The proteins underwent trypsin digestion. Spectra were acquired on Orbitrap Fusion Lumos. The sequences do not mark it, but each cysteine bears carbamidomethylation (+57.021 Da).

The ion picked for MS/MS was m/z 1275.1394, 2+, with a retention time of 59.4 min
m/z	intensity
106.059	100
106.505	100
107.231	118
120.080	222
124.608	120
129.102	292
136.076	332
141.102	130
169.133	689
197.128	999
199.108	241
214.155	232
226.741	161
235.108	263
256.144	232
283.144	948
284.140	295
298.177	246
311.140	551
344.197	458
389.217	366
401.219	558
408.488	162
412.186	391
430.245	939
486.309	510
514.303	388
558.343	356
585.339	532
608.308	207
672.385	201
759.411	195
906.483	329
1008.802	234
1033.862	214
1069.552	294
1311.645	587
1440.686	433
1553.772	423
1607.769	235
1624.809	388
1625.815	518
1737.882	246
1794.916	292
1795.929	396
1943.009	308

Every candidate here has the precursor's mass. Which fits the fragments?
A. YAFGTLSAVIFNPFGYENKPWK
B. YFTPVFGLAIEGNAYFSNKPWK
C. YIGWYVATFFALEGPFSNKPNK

B
Count the b and y ions that match: 4 for A, 15 for B and 1 for C.

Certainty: 0.90
Explained peaks: imm F = 120.080, y1-H2O = 129.102, imm Y = 136.076, int PV-CO = 169.133, int PV = 197.128, int TP = 199.108, int AY = 235.108, int PW-CO = 256.144, a2 = 283.144, int PW = 284.140, int TPV = 298.177, b2 = 311.140, int PVF = 344.197, int FGLA = 389.217, int PVFG = 401.219, b3 = 412.186, y3 = 430.245, int PVFGL = 514.303, y4 = 558.343, int PVFGLA = 585.339, b5 = 608.308, y5 = 672.385, y6 = 759.411, y7 = 906.483, y8 = 1069.552, y11 = 1311.645, y12 = 1440.686, y13 = 1553.772, y14-NH3 = 1607.769, y14 = 1624.809, b15-H2O = 1625.815, y15 = 1737.882, y16 = 1794.916, y16 iso1 = 1795.929